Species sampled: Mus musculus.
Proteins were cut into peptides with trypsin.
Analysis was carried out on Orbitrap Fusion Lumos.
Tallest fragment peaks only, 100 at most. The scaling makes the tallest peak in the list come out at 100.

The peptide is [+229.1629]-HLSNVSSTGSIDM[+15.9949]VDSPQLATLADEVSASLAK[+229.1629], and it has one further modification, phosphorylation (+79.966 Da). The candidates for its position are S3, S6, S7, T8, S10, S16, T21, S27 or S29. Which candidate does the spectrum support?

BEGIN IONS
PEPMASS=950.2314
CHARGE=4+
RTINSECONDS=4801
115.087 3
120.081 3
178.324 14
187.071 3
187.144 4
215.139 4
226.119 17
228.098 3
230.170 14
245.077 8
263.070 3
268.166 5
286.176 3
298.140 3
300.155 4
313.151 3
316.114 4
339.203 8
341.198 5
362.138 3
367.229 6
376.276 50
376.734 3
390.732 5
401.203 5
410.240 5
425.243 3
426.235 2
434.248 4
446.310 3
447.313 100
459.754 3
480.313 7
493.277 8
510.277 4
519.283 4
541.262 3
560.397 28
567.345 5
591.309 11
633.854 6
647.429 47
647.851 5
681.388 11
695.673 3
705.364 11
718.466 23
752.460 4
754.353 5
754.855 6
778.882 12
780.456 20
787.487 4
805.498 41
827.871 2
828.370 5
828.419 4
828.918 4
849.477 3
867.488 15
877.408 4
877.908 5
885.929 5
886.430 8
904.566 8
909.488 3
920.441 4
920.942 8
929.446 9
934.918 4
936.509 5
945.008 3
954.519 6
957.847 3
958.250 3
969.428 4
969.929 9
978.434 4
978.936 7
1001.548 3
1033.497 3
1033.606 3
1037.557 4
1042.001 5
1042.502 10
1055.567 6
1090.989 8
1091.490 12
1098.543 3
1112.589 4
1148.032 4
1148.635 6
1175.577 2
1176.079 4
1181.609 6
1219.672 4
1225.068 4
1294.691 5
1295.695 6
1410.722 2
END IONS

S10 fits b8 at 1055.567 and b9 at 1112.589; the alternative, T8, fails to. The fragment evidence, b7 at 954.519, b8 at 1055.567 and b9 at 1112.589, agrees with S10 but not with S7. The assignment to S10 agrees with b6 at 867.488, b7 at 954.519 and b8 at 1055.567, while the assignment to S6 does not. S10 bears the modification, and the peptide is [+229.1629]-HLSNVSSTGS[+79.9663]IDM[+15.9949]VDSPQLATLADEVSASLAK[+229.1629].

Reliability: 90%
Not ruled out: [+229.1629]-HLSNVSST[+79.9663]GSIDM[+15.9949]VDSPQLATLADEVSASLAK[+229.1629] (5%)
Peak identities for the leading candidate: y1 (376.276); y2 (447.313); y3 (560.397); y4 (647.429); y5 (718.466); y6 (805.498); y7 (904.566); y8 (1033.606); y9 (1148.635); y10 (1219.672); b1 (367.229); b2 (480.313); b3 (567.345); b4 (681.388); b4²⁺ (341.198); b5 (780.456); b5²⁺ (390.732); b6 (867.488); b6²⁺ (434.248); b7 (954.519); b8 (1055.567); b9 (1112.589); b12²⁺ (754.353); b13²⁺ (827.871); b14²⁺ (877.408); b15²⁺ (934.918); b16²⁺ (978.434); b18²⁺ (1090.989); y6-H2O (787.487); b6-H2O (849.477); b6-H2O²⁺ (425.243); b7-H2O (936.509); b8-H2O (1037.557); b8-H2O²⁺ (519.283); b10-H3PO4 (1181.609); b10-H3PO4²⁺ (591.309); b11-H3PO4 (1294.691); b11-H3PO4²⁺ (647.851); b12-H3PO4²⁺ (705.364); b13-H3PO4²⁺ (778.882); b14-H3PO4²⁺ (828.419); b15-H3PO4²⁺ (885.929); b16-H3PO4²⁺ (929.446); b16-H2O²⁺ (969.428); b16-NH3²⁺ (969.929); b18-H3PO4²⁺ (1042.001); b19-H3PO4²⁺ (1098.543); b21-NH3²⁺ (1225.068); a5 (752.460); internal AD (187.071); internal TL-CO (187.144); internal TL (215.139); internal PQ (226.119); internal DE (245.077); internal DM[+15.9949] (263.070); internal LAT-H2O (268.166); internal LAT (286.176); internal LAD (300.155); internal SPQ (313.151); internal ADE (316.114); internal PQL (339.203); internal DM[+15.9949]V (362.138); internal TLAD (401.203); internal PQLA (410.240); internal SPQL (426.235); tag ion (230.170); b12²⁺ isotope (754.855); b13²⁺ isotope (828.370); b14-H3PO4²⁺ isotope (828.918); b14²⁺ isotope (877.908); b15-H3PO4²⁺ isotope (886.430); b16²⁺ isotope (978.936); b18-H3PO4²⁺ isotope (1042.502); b18²⁺ isotope (1091.490); b11-H3PO4 isotope (1295.695)